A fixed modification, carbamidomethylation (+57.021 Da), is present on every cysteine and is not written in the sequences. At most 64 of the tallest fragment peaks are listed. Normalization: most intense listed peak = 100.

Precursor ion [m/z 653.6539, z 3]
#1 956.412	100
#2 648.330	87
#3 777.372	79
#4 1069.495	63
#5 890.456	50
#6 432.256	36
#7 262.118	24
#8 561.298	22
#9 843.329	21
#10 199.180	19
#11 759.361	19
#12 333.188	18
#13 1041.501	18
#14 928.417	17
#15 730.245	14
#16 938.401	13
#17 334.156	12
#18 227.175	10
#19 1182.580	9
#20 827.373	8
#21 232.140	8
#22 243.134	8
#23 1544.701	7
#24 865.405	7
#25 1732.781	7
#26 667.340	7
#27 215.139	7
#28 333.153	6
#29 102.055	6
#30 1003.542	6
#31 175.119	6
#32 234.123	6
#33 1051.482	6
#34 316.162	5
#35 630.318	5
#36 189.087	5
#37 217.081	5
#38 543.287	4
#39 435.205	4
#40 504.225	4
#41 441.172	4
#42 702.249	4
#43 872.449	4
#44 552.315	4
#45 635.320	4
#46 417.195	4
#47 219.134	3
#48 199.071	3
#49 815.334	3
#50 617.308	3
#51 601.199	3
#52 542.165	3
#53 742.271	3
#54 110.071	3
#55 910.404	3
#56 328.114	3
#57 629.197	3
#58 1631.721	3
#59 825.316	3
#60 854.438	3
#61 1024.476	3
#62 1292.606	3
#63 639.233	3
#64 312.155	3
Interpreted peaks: 175.119 (y1) | 232.140 (y2) | 333.188 (y3) | 432.256 (y4) | 561.298 (y5) | 648.330 (y6) | 777.372 (y7) | 890.456 (y8) | 1003.542 (y9) | 1292.606 (y11) | 1544.701 (y13) | 1631.721 (y14) | 1732.781 (y15) | 227.175 (b2) | 552.315 (b5) | 667.340 (b6) | 827.373 (b7) | 956.412 (b8) | 1069.495 (b9) | 1182.580 (b10) | 316.162 (y3-17) | 543.287 (y5-18) | 630.318 (y6-18) | 759.361 (y7-18) | 872.449 (y8-18) | 938.401 (b8-18) | 1051.482 (b9-18) | 199.180 (a2) | 928.417 (a8) | 1041.501 (a9) | 189.087 (internal-TS) | 199.071 (internal-ES-18) | 215.139 (internal-LT) | 217.081 (internal-ES) | 243.134 (internal-EI) | 417.195 (internal-SEVT) | 441.172 (internal-TSHD) | 542.165 (internal-HDCE) | 102.055 (immonium E) | 110.071 (immonium H)
Top candidate: LLTSHDCEILESEVTGR
Estimated confidence: 99%
Mods: only the fixed ones
Molecular formula: C81H135N23O31S
Theoretical neutral mass: 1957.9415 Da
Precursor mass error: -0.8 ppm
Cleavages seen: 15 of 16
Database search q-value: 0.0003
Stretches of unproven order: none

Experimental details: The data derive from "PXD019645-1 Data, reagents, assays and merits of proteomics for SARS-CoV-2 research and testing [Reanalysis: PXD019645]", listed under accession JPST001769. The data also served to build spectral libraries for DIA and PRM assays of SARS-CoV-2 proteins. Proteins were digested with trypsin. Data acquired on Orbitrap Fusion Lumos.